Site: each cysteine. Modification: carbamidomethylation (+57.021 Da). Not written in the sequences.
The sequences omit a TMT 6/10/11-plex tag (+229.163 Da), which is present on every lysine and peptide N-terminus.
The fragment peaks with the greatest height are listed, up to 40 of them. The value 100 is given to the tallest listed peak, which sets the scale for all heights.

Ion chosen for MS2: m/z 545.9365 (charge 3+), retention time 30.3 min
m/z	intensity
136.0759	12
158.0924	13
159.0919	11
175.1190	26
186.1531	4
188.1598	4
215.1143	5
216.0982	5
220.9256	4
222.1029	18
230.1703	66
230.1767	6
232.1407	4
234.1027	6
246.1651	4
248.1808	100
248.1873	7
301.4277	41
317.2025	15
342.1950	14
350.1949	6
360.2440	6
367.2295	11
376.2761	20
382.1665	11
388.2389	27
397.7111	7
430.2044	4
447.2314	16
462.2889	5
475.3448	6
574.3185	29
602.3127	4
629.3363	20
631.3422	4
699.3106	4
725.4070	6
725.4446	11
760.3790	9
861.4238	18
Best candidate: SAWHTM[Oxidation]MVSQGR (likely) or SAWHTMM[Oxidation]VSQGR (unlikely)
Taxon: Mus musculus
Fragment matches (first sequence):
175.12,y1
232.14,y2
447.23,y4
317.20,b1
388.24,b2
574.32,b3
158.09,y1-NH3
215.11,y2-NH3
430.20,y4-NH3
760.38,y7-CH4SO
861.42,y8-CH4SO
397.71,b5-H2O 2+
360.24,a2
159.09,imm W
230.17,cleaved tag

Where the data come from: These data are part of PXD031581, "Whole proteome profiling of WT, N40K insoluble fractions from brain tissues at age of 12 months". Species sampled: Mus musculus. Experimental condition: run type: fraction series; material: hippocampus; time: 12 months of age; extract: RIPA-insoluble fraction (8 M urea, 2% SDS); tmt mix: wild type and N40K transgenic; fraction: 25. Proteolysis: trypsin. Measured on Q Exactive HF (HCD).